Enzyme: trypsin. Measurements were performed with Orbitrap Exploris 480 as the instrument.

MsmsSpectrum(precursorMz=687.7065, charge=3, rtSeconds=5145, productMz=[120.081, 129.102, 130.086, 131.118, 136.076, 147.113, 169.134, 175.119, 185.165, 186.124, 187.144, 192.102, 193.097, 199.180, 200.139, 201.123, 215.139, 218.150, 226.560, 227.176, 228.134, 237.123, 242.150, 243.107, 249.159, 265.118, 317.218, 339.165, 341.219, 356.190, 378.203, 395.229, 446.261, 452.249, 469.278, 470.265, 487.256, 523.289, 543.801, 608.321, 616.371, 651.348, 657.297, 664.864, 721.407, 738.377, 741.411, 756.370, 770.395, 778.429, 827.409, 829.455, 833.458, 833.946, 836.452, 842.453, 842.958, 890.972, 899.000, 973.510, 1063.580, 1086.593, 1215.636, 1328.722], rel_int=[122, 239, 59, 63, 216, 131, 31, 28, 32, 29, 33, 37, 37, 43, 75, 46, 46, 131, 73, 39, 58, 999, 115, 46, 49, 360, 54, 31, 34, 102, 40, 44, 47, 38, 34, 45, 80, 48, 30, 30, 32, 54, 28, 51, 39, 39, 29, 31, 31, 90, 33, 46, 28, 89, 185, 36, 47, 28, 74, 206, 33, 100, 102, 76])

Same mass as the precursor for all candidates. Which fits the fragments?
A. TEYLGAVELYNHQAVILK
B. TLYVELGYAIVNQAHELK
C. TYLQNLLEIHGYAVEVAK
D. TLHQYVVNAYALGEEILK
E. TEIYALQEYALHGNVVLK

C, peptide TYLQNLLEIHGYAVEVAK.

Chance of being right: 99%
Labelled peaks:
129.102: y(1)-H2O
130.086: y(1)-NH3
136.076: Y immonium
147.113: y(1)
199.180: int LL-CO
200.139: y(2)-H2O
201.123: y(2)-NH3
218.150: y(2)
227.176: int LL
228.134: int NL
237.123: a(2)
242.150: int LQ
243.107: int QN
265.118: b(2)
317.218: y(3)
341.219: int NLL
356.190: int LQN
378.203: b(3)
446.261: y(4)
469.278: int LQNL
487.256: y(9)^2
543.801: y(10)^2
608.321: y(11)^2
616.371: y(6)
664.864: y(12)^2
721.407: y(13)^2
778.429: y(14)^2
833.458: y(15)-H2O^2
833.946: y(15)-NH3^2
836.452: y(8)
842.453: y(15)^2
842.958: y(15)^2+i
899.000: y(16)^2
973.510: y(9)
1086.593: y(10)
1215.636: y(11)
1328.722: y(12)